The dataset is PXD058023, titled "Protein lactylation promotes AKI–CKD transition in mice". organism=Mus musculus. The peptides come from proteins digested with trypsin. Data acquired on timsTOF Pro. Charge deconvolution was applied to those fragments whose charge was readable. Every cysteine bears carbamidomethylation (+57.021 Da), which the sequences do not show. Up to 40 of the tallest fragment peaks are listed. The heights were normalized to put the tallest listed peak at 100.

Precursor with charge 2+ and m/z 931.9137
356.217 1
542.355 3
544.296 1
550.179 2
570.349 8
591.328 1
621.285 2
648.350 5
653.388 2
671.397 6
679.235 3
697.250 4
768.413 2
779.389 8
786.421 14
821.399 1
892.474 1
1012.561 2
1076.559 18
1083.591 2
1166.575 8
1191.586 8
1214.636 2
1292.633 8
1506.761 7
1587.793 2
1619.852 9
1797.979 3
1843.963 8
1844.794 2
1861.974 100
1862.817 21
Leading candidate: GEM(ox)DTFPTFK(lac)FDDPK
Probability correct: 35%
Other contenders: other (65%)
Neutral mass: 1861.813 Da
What each peak is:
b5: 550.179
y5: 621.285
b6-H2O: 679.235
b6: 697.250
y6: 821.399
y9: 1166.575
precursor: 1862.817